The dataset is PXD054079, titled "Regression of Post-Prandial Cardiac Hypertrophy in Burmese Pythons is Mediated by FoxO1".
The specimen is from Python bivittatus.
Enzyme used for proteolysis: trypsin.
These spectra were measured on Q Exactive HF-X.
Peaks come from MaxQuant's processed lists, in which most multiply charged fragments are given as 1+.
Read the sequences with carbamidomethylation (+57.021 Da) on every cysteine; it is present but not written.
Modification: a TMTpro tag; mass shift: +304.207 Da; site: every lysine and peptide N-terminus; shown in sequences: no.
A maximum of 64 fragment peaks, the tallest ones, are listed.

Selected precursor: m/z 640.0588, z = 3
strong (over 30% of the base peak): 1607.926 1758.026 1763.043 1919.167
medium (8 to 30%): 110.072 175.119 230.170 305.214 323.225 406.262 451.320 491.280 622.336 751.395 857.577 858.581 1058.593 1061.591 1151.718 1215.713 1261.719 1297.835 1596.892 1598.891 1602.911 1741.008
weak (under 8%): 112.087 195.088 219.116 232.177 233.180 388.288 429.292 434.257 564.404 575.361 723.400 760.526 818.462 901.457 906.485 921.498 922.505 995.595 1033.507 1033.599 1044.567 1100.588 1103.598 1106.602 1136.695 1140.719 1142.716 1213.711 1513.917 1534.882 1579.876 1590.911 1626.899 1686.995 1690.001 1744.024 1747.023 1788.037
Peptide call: TSEPVSRPPVLK 90%
Modifications: only the fixed ones
Chemical formula: C74[13C]14H150N18[15N]4O24
Error: +0.1 ppm
Backbone bonds with an ion: 7 of 11
Stretches of unproven order: S2-E3, P4-V5, S6-R7, P9-V10
Ions assigned: y1 451.320, y2 564.404, y4 760.526, y5 857.577, y5++ 429.292, b1 406.262, b3 622.336, b5 818.462, b7 1061.591, b7-NH3 1044.567, a7 1033.599, R-NH3 immonium 112.087, cleaved tag 305.214